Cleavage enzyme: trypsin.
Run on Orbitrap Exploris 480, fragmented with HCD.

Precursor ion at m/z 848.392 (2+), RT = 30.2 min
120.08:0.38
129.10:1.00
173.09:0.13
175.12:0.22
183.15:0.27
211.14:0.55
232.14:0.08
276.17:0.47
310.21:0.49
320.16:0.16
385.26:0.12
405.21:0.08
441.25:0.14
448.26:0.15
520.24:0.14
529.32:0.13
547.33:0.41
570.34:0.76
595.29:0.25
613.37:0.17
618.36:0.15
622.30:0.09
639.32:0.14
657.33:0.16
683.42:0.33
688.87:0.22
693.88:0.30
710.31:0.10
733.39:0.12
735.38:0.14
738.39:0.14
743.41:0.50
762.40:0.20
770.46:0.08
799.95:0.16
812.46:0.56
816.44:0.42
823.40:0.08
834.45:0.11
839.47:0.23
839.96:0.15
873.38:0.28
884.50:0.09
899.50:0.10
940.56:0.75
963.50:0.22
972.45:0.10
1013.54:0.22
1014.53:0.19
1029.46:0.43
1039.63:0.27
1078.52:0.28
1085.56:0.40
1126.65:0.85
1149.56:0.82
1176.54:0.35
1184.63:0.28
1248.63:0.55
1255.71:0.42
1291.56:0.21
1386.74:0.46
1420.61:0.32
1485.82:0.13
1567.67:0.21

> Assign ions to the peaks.
175.12	y1
595.29	y5
710.31	y6
873.38	y7
972.45	y8
1029.46	y9
1176.54	y10
1291.56	y11
1420.61	y12
1567.67	y13
276.17	b2
405.21	b3
520.24	b4
823.40	b7
120.08	F immonium

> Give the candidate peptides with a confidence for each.
KFEDFGVYDSFGER
How sure: firm, 99%
Likely co-fragmented peptide: TAFKVADEVLM[Oxidation]NSVR [z=2] - b2 173.09, b3 320.16, b4 448.26, b5 547.33, b6 618.36, y5 622.30, b7 733.39, y6 735.38, y7 834.45, y8 963.50, y9 1078.52, y10 1149.56, y11 1248.63